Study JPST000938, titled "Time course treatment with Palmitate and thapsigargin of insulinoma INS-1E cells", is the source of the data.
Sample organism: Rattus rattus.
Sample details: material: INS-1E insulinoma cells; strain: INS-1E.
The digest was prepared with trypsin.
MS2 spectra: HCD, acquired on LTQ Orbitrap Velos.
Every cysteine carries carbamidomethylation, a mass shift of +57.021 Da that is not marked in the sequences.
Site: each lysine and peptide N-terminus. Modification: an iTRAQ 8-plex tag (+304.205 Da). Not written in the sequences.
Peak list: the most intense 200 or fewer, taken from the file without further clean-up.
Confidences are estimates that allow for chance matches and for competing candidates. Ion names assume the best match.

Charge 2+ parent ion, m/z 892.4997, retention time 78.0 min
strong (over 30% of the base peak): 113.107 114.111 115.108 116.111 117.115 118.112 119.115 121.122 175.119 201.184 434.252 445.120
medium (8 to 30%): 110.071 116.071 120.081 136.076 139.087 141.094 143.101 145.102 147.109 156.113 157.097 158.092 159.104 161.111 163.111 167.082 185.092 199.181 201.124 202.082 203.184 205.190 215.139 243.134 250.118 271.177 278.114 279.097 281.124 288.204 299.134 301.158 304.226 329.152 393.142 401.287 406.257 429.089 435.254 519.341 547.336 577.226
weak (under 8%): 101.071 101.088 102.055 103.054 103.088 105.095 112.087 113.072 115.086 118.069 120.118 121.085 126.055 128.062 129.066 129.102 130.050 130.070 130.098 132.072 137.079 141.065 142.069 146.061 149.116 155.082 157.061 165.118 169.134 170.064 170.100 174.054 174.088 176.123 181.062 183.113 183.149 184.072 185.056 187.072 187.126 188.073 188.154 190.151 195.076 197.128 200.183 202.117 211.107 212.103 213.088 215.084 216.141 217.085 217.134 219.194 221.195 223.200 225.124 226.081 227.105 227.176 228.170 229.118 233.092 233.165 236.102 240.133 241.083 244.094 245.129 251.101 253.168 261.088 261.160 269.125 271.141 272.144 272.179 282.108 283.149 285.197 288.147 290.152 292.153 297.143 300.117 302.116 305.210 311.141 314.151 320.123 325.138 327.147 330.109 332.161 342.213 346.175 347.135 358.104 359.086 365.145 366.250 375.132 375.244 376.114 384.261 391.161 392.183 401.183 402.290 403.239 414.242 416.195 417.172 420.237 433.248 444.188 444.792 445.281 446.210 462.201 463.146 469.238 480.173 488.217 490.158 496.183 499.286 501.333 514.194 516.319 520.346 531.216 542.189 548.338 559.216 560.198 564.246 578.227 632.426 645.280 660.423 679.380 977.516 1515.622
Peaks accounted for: 102.06 [immonium E], 112.09 [immonium R-NH3], 113.11 [reporter], 114.11 [reporter], 115.11 [reporter], 116.11 [reporter], 117.12 [reporter], 118.11 [reporter], 119.12 [reporter], 120.12 [reporter], 121.12 [reporter], 136.08 [immonium Y], 137.08 [immonium Y isotope], 158.09 [y1-NH3], 175.12 [y1], 176.12 [y1 isotope], 271.18 [y2-NH3], 272.18 [y2-NH3 isotope], 281.12 [PSN-H2O internal], 288.20 [y2], 299.13 [PSN internal], 305.21 [intact tag], 314.15 [FPS-H2O internal], 332.16 [FPS internal], 347.14 [SNY-H2O internal], 365.15 [SNY internal], 384.26 [y3-NH3], 392.18 [YDL internal], 393.14 [NYD internal], 401.29 [y3], 402.29 [y3 isotope], 406.26 [a1], 434.25 [b1], 435.25 [b1 isotope], 446.21 [FPSN internal], 462.20 [PSNY internal], 480.17 [SNYD internal], 499.29 [y4-NH3], 516.32 [y4], 519.34 [a2], 520.35 [a2 isotope], 547.34 [b2], 548.34 [b2 isotope], 577.23 [PSNYD internal], 578.23 [PSNYD internal isotope], 632.43 [a3], 660.42 [b3], 679.38 [y5]
Possible sequences: {"ELIFPSNYDLLR": "99%"}
Elemental formula: C76[13C]7H130N19[15N]O23
Mass error: +1.4 ppm
Explained intensity: 58%
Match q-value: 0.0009
Precursor neutral mass: 1782.985 Da
Residues the ladder does not order: F4-N7